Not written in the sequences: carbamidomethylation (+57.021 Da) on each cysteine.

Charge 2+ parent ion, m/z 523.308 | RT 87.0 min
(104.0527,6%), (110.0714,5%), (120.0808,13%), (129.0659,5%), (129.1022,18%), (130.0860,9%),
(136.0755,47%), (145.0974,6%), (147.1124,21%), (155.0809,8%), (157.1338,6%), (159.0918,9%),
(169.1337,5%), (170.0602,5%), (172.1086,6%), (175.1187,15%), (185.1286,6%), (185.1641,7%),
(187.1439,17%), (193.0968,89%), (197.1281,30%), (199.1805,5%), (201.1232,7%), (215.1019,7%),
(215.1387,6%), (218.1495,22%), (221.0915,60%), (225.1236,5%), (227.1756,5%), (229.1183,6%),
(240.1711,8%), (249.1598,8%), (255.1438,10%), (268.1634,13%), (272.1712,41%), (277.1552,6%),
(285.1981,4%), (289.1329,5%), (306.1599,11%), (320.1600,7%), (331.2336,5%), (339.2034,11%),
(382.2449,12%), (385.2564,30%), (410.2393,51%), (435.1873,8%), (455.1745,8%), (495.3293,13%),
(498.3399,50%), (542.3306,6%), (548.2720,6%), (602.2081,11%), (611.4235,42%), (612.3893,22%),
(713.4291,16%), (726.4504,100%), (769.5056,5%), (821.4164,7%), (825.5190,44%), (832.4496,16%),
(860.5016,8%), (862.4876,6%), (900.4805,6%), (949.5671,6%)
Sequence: GYVDLLIPR [high, 95%]
Mods: none | Elemental formula: C49H80N12O13 | Calculated mass: 1044.5968 Da | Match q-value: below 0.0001 | Measured neutral mass: 1044.601 Da | Stretches of unproven order: G1-Y2
Labelled peaks: Imm-Y 136.0755, y1 175.1187, a2 193.0968, internal LL-CO 199.1805, internal DL-CO 201.1232, internal VD 215.1019, b2 221.0915, internal LL 227.1756, internal DL 229.1183, y2-NH3 255.1438, y2 272.1712, b3 320.1600, y3 385.2564, b4 435.1873, y4 498.3399, b5 548.2720, y5 611.4235, y6 726.4504, y7 825.5190

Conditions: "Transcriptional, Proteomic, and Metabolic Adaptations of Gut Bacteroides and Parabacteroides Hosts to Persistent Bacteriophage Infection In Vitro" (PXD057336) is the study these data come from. The digesting enzyme was trypsin. Instrument: Orbitrap Exploris 480, HCD.